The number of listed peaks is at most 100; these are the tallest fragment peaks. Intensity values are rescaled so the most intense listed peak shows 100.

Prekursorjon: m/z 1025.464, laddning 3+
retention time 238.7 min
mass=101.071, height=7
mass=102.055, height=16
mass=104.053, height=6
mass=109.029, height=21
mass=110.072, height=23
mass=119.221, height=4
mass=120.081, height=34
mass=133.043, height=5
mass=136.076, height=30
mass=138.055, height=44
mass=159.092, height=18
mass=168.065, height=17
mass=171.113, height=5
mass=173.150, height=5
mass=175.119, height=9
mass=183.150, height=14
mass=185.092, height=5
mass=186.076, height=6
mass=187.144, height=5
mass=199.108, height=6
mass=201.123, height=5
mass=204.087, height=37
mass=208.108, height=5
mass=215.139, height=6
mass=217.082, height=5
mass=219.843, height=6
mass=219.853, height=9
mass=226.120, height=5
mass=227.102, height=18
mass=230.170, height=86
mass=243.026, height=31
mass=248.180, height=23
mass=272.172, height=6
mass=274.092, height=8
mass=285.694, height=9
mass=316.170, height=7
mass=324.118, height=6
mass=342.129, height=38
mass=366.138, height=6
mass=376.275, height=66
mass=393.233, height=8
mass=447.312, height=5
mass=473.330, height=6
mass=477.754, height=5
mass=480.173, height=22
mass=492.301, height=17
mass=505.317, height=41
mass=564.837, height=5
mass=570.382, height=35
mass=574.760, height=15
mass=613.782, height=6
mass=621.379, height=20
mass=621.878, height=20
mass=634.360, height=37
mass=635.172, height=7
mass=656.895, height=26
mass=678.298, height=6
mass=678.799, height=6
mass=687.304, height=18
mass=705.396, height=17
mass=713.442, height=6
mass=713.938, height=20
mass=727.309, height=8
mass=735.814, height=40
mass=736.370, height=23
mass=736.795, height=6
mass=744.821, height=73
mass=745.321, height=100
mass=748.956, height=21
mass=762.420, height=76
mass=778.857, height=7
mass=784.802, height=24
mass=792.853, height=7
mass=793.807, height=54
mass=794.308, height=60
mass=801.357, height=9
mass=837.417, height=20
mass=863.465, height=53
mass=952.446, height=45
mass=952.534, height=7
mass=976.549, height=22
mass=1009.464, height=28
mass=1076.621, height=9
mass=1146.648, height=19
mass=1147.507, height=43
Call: [+229.1629]-YVEDTDGS[+79.9663]S[+79.9663]PEDLMAVLTGAEEK[+229.1629]
Posterior probability: 0.99
PTMs: a TMT 6/10/11-plex tag on the N-terminus, phosphorylation on S8, phosphorylation on S9 and a TMT 6/10/11-plex tag on K23
Share of listed intensity explained: 38%
Backbone bonds with an ion: 14 of 22
Order taken from the database: E3-D4, S8-M14, A15-V16
Labelled peaks:
376.28,y1+ +K[+229.1629]
505.32,y2+ +E
634.36,y3+ +E
705.40,y4+ +A
762.42,y5+ +G
863.47,y6+ +T
976.55,y7+ +L
1146.65,y9+ +AV
393.23,b1+ +[+229.1629]-Y
492.30,b2+ +V
736.37,b4+ +ED
837.42,b5+ +T
952.45,b6+ +D
1009.46,b7+ +G
316.17,int LMA
324.12,int PED-H2O
342.13,int PED
102.06,imm(E)
104.05,imm(M)
136.08,imm(Y)
230.17,cleaved tag

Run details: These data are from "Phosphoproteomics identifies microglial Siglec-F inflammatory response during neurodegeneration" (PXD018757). The sample material stems from Mus musculus. Sample details: method: TMT labelled, phosphopeptide enrichment, LC-MS/MS. Enzymatic digestion was performed using trypsin. Tandem mass spectra were obtained by HCD.